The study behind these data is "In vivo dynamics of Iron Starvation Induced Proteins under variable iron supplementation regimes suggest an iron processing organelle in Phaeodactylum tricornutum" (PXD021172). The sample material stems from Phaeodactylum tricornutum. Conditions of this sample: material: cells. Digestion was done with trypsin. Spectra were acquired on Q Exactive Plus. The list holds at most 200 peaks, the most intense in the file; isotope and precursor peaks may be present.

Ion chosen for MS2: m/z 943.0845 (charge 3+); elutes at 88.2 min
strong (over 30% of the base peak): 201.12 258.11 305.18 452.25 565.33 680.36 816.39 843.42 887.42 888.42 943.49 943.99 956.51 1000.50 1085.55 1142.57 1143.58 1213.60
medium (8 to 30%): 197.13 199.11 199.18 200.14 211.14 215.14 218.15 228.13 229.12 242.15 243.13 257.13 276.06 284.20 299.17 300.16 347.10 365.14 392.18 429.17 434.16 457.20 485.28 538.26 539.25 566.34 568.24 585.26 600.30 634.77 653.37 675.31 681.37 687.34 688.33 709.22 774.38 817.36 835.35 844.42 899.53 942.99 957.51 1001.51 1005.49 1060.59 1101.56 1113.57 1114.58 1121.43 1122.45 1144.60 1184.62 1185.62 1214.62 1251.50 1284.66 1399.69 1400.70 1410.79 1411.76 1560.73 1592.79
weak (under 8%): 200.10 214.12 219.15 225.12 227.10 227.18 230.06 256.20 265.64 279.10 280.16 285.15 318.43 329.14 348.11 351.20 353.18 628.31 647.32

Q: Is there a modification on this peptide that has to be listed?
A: Yes. Reportable: carbamidomethylation on C13.

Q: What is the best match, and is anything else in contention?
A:
#1 GVGDQQSYGDNFC[Carbamidomethyl]DAAGELYDLFSAK 0.90

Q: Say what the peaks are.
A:
y_2: 218.15
y_3: 305.18
y_4: 452.25
y_5: 565.33
y_6: 680.36
y_7: 843.42
y_8: 956.51
y_9: 1085.55
y_10: 1142.57
y_11: 1213.60
y_12: 1284.66
y_13: 1399.69
b_3: 214.12
b_4: 329.14
b_5: 457.20
b_6: 585.26
b_8: 835.35
b_11: 1121.43
y_2-H2O: 200.14
y_2-NH3: 201.12
b_6-NH3: 568.24
b_12-NH3: 1251.50
int(AAG): 200.10
int(EL-CO): 215.14
int(EL-H2O): 225.12
int(DL): 229.12
int(EL): 243.13
int(QQ): 257.13
int(DAA): 258.11
int(C[Carbamidomethyl]D): 276.06
int(GEL): 300.16
int(C[Carbamidomethyl]DA): 347.10
int(LYD): 392.18
int(GDQQ): 429.17
int(GDNF): 434.16
int(YDLF): 539.25
y_6 isotope: 681.37
y_7 isotope: 844.42
y_8 isotope: 957.51
y_10 isotope: 1143.58
y_13 isotope: 1400.70

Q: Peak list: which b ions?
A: b3, b4, b5, b6, b8 and b11.